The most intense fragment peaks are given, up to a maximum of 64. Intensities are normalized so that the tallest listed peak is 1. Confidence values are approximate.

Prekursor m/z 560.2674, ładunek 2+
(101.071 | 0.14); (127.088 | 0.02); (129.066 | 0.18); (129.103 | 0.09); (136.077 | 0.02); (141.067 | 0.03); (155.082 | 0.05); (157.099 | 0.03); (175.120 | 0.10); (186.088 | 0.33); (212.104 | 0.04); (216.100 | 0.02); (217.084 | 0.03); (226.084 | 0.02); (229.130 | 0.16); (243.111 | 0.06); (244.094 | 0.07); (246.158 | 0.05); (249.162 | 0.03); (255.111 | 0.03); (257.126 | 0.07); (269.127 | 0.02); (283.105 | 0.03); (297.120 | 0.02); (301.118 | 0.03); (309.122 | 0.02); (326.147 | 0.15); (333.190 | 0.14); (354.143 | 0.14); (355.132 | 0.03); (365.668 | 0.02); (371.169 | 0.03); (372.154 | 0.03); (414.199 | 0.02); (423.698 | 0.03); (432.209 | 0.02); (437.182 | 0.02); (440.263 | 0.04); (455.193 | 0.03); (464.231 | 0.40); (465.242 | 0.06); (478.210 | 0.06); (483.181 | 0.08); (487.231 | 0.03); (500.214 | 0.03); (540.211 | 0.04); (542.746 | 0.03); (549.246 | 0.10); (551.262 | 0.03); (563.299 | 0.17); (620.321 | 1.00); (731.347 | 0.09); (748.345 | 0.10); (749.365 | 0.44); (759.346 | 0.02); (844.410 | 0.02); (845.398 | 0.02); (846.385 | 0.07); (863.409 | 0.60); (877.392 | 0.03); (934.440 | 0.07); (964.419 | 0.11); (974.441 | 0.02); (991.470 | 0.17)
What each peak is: {"y1": 175.120, "y2": 246.158, "y3": 333.190, "y4": 464.231, "y5": 563.299, "y6": 620.321, "y7": 749.365, "y8": 863.409, "y8^2+": 432.209, "y9": 934.440, "y10": 991.470, "b2": 129.066, "b3": 186.088, "b4": 257.126, "b5": 371.169, "b6": 500.214, "y2-17": 229.130, "y8-18": 845.398, "y8-17": 846.385, "y8-17^2+": 423.698, "y10-17": 974.441, "y10-18^2+": 487.231, "b5-17": 354.143, "b6-17": 483.181, "b7-17": 540.211, "a2": 101.071, "precursor-18^2+": 551.262, "internal NE-28": 216.100, "internal NE-18": 226.084, "internal GAN": 243.111, "internal NE": 244.094, "internal NEG-18": 283.105, "internal NEG": 301.118, "internal GANE": 372.154}
Possible peptides:
#1 GAGANEGVMSAR 0.99
PTMs: none
Formula: C43H74N16O17S
Backbone bonds with an ion: 10 of 11
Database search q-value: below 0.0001
Neutral mass: 1118.520 Da
Order taken from the database: G1-A2
Looks chimeric with: GVSEQAAGMDR (2+, m/z 560.76): b2 157.099, y4 478.210, y5 549.246, y7 748.345, y8 877.392, y9 964.419

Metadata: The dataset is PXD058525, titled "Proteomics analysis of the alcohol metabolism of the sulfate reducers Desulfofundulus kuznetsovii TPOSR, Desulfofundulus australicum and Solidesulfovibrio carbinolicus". Sample conditions: material: cells; genotype: wild type; treatment: electron donor: ethanol; dose: 20 mM; medium: sulfate basal medium with cobalt and vitamin B12; time: mid-exponential phase. The enzyme used for digestion was trypsin. How were the spectra acquired? On Orbitrap Exploris 480, using HCD.